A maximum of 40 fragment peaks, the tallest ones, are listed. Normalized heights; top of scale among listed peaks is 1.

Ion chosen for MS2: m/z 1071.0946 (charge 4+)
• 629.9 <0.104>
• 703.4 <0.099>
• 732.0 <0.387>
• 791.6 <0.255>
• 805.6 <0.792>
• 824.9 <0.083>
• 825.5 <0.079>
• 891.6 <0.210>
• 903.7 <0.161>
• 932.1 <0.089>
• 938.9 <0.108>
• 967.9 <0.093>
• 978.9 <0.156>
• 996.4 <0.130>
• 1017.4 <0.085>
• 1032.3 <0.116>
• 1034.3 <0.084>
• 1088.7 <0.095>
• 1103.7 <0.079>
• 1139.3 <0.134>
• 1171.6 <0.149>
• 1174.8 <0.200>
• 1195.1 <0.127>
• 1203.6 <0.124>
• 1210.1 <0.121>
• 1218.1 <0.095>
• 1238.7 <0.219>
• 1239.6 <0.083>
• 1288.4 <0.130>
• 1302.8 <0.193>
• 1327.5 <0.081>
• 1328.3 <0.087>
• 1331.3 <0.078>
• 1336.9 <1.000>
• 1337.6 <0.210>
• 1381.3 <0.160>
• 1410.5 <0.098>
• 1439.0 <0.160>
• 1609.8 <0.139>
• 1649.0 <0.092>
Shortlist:
- [+229.1629]-K[+229.1629]LDALTTGFGFPVGAATLADEVGVDVAQHVAED[-18.0106]LGK[+229.1629] 0.20
- [+229.1629]-K[+229.1629]LDALTTGFGFPVGAATLADEVGVDVAQHVAE[-18.0106]DLGK[+229.1629] 0.10
- [+229.1629]-K[+229.1629]LDALTTGFGFPVGAATLADEVGVD[-18.0106]VAQHVAEDLGK[+229.1629] 0.10
The fragments leave the site open.
Peak identities (first sequence): b8^2+ = 629.9, b9^2+ = 703.4, b10^2+ = 732.0, b11^2+ = 805.6, y14^2+ = 824.9, y6-18 = 825.5, y25^3+ = 891.6, b13^2+ = 903.7, b14^2+ = 932.1, y16^2+ = 938.9, b15^2+ = 967.9, y18^2+ = 1032.3, y19^2+ = 1088.7, y20^2+ = 1139.3, y21^2+ = 1174.8, b20^2+ = 1203.6, y22^2+ = 1210.1, y23^2+ = 1238.7, y24^2+ = 1288.4, b35^3+ = 1302.8, y25^2+ = 1336.9, y26^2+ = 1410.5, y27^2+ = 1439.0, b11 = 1609.8, y14 = 1649.0

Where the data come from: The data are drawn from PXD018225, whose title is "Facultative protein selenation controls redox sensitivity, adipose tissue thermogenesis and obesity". The sample is from Mus musculus. The protease here was trypsin. Run on LTQ Orbitrap Velos, fragmented with CID. Fragment m/z values are accurate only to about 0.5.